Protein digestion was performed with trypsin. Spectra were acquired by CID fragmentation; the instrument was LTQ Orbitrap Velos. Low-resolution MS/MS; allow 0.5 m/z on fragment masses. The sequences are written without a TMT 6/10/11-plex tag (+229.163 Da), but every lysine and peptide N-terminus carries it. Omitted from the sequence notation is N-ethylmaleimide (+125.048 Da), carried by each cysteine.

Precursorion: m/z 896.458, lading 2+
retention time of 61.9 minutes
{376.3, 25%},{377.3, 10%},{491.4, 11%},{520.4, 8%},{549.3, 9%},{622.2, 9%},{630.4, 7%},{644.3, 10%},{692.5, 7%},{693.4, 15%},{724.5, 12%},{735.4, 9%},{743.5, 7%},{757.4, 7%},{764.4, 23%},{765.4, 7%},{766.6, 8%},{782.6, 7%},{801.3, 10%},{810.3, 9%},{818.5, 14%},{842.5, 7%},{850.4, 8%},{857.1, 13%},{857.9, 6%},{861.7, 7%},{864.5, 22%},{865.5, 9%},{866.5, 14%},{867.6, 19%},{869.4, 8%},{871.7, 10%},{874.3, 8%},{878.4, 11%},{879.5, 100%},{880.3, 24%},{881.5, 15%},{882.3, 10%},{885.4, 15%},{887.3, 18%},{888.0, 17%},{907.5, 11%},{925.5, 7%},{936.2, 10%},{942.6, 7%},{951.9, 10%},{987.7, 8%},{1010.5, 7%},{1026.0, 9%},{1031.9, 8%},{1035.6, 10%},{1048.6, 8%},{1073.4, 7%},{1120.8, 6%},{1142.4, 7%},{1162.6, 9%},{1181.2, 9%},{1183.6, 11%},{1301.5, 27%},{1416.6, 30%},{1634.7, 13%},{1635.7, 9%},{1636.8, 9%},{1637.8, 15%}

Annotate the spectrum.
376.3 -> y1, 491.4 -> y2, 850.4 -> y5, 907.5 -> y6, 1035.6 -> y7, 644.3 -> b3, 757.4 -> b4, 885.4 -> b5, 942.6 -> b6, 1073.4 -> b7, 1301.5 -> b9, 1416.6 -> b10, 630.4 -> y9-H2O^2, 925.5 -> b6-NH3, 887.3 -> precursor-H2O^2

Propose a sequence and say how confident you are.
GCEIQGMLDDK (prob. 99%)

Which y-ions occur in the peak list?
y1, y2, y5, y6 and y7.

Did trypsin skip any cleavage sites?
No, none.